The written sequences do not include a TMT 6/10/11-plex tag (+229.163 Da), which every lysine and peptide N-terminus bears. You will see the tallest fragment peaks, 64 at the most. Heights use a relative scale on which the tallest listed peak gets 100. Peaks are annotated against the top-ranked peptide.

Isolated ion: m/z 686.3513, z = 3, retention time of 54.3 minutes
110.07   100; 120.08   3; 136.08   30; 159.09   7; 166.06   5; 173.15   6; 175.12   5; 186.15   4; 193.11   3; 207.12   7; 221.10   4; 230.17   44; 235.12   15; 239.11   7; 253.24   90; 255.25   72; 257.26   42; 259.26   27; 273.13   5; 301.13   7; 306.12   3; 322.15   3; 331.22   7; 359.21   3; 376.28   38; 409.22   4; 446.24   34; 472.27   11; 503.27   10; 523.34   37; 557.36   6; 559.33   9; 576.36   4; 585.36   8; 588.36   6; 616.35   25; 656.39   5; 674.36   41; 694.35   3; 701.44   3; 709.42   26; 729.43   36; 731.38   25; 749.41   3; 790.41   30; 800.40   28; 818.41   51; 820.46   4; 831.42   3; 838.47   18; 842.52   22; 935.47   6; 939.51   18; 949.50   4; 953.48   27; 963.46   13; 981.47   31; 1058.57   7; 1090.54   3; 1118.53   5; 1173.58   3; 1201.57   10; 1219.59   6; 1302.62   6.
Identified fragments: immonium H (110.07) | immonium F (120.08) | immonium Y (136.08) | immonium W (159.09) | internal HT-H2O (221.10) | whole tag (230.17) | internal HT (239.11) | internal YH-CO (273.13) | internal YH (301.13) | b1 (331.22) | y1 (376.28) | b2 (446.24) | y2 (523.34) | b3 (559.33) | b4 (674.36) | y3 (709.42) | b5 (731.38) | a6 (790.41) | b6-H2O (800.40) | b6 (818.41) | y4-H2O (820.46) | y4 (838.47) | y5 (939.51) | a7 (953.48) | b7-H2O (963.46) | b7 (981.47) | y6-H2O (1058.57) | a8 (1090.54) | b8 (1118.53) | b9-H2O (1201.57) | b9 (1219.59)
Best match: TDIDGSYHTEWFK, 0.99
Modified residues: only the fixed ones
Chemical formula: C89[13C]8H139N19[15N]2O28
Calculated monoisotopic mass: 2056.0308 Da
Error: +0.6 ppm
Intensity explained: 60%
Backbone bonds with an ion: 12 of 12
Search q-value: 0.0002
From protein: 6-phosphogluconate dehydrogenase, decarboxylating (KIW84_035858, A0A9D4Y793)
Residues: 467-479
Species: Pisum sativum
Neutral mass: 2056.032 Da

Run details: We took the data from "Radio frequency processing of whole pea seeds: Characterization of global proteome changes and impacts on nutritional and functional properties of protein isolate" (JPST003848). Sample origin: Lathyrus oleraceus subsp. oleraceus. The sample: material: seed protein isolate. Proteins were subjected to digestion with trypsin. Which instrument? Q Exactive.